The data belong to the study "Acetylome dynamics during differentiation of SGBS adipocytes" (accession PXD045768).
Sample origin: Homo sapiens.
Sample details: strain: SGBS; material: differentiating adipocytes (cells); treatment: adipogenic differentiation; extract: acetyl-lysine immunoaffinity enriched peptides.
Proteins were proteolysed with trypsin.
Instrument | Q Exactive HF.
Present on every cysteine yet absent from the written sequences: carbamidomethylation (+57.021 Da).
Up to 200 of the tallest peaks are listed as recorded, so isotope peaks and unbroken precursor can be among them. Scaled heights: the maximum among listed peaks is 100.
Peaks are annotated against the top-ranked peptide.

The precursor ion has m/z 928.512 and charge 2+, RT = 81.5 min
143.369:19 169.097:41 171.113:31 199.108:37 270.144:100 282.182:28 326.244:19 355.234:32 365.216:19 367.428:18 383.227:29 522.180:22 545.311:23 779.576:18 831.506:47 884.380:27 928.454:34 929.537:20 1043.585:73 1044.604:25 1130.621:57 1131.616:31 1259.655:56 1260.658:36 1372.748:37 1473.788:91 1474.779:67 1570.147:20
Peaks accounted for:
y6	831.506
y8 +PD	1043.585
y9 +S	1130.621
y10 +E	1259.655
y11 +L	1372.748
y12 +T	1473.788
b2 +TP	199.108
b3 +A	270.144
b4 +I	383.227
b4-H2O	365.216
a2	171.113
a4	355.234
PA internal	169.097
PAI internal	282.182
y9 13C	1131.616
y10 13C	1260.658
Call: TPAITLESPDIK[Acetyl]YPLR, 99%
Explained intensity: 70%
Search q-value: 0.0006
Organism: Homo sapiens
Specificity: one end was not made by the enzyme